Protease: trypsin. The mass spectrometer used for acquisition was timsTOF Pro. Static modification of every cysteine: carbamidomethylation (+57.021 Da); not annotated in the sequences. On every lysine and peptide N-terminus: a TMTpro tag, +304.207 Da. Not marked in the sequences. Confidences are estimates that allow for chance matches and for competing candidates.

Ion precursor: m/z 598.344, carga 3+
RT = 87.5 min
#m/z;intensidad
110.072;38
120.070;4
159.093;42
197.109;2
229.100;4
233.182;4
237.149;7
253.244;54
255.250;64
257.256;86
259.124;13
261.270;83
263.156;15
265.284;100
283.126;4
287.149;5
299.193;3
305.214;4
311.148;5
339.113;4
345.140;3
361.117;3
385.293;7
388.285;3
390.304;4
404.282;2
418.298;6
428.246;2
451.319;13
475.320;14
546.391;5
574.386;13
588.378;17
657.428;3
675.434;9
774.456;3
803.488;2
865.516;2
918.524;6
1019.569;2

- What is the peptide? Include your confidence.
  IGVTQDTWHK (confident)

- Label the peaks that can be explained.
  110.072: imm. H
159.093: imm. W
305.214: whole tag
345.140: int TQD
390.304: a1
418.298: b1
451.319: y1
475.320: b2
546.391: a3
574.386: b3
588.378: y2
657.428: b4-H2O
675.434: b4
774.456: y3
803.488: b5
918.524: b6
1019.569: b7

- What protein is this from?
  Ribosome-binding protein 1 (I79_001876, G3GVX1), residues 775 to 784 (other genes whose proteins hold it: 2).

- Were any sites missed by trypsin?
  Zero missed sites.

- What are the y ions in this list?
  y1, y2 and y3.